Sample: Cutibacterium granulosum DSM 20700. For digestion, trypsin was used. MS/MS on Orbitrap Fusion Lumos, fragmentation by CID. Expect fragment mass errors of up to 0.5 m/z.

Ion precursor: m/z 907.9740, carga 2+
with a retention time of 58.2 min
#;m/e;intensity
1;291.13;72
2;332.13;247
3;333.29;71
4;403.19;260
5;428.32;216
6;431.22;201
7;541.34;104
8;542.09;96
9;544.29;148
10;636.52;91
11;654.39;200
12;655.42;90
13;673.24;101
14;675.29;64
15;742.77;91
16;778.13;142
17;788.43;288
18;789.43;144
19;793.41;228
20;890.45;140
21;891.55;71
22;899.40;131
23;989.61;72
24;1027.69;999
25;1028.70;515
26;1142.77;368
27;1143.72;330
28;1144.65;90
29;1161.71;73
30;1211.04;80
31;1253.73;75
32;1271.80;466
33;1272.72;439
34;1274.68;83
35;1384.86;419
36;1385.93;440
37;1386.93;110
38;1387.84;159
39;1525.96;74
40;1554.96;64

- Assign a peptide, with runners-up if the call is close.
  MEAVIEDPYILIHSGK
Confidence: firm

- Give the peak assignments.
  291.13 y3; 332.13 b3; 403.19 a4; 428.32 y4; 431.22 b4; 541.34 y5; 544.29 b5; 636.52 y11++ or y6-H2O; 654.39 y6; 673.24 b6; 742.77 y13++; 778.13 y14++; 788.43 b7; 789.43 b7 iso1; 1027.69 y9; 1028.70 y9 iso1; 1142.77 y10; 1143.72 y10 iso1; 1161.71 b10; 1253.73 y11-H2O; 1271.80 y11; 1272.72 y11 iso1; 1274.68 b11; 1384.86 y12; 1385.93 y12 iso1; 1387.84 b12; 1554.96 y14

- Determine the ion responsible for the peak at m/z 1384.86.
  The signal at m/z 1384.86 is annotated y12: the last 12 residues (IEDPYILIHSGK), charge 1+.